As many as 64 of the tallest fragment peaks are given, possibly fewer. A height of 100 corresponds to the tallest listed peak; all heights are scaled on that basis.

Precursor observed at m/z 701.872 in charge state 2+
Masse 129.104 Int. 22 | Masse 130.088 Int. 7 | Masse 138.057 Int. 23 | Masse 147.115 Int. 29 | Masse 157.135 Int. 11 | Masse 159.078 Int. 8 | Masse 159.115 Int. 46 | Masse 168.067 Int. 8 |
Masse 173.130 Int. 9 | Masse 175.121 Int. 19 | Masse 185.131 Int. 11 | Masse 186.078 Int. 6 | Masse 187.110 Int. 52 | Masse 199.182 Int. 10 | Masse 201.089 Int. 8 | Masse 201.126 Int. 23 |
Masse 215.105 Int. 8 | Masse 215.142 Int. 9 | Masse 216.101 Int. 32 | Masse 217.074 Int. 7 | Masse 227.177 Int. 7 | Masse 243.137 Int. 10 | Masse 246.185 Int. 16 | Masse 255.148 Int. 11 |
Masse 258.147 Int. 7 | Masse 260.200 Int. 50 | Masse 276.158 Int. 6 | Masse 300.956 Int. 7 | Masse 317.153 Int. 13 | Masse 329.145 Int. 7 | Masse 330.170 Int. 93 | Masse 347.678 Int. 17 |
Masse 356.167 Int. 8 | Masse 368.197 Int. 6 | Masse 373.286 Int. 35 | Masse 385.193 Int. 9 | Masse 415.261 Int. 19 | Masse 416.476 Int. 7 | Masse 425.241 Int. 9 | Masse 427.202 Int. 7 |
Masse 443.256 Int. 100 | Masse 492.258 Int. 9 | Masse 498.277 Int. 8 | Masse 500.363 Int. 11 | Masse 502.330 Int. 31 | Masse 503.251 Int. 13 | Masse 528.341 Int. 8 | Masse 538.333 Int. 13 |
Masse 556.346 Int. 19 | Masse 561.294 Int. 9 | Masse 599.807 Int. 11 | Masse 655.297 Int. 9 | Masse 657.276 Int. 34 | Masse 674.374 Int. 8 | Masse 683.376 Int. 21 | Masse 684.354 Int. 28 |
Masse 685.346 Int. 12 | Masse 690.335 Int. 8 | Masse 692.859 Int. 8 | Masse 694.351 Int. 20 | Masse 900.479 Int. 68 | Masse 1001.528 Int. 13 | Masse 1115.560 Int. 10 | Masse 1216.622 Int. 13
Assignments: 129.104: y1-H2O, 130.088: y1-NH3, 147.115: y1, 159.115: a2, 187.110: b2, 246.185: y2, 492.258: y9-H2O++, 503.251: b5, 561.294: y5, 599.807: y11-H2O++, 655.297: int PIEAED, 690.335: y6, 692.859: prec-H2O++, 900.479: y8, 1001.528: y9, 1216.622: y11
Peptide matches: {"SVTNTPIEAEDVK": "90%"}
Modified residues: none | Calculated mass: 1401.6987 Da | Backbone bonds with an ion: 7 of 12 | Measured neutral mass: 1401.729 Da | Order not fixed by the main ion series: S1-V2, T3-N4, P6-I7, A9-D11

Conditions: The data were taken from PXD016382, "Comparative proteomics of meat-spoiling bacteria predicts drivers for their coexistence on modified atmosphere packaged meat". The sample: material: bacterial cells; medium: meat simulation medium; time: exponential growth phase. Digestion was done with trypsin. MS instrument: Q Exactive HF-X | fragmentation: HCD.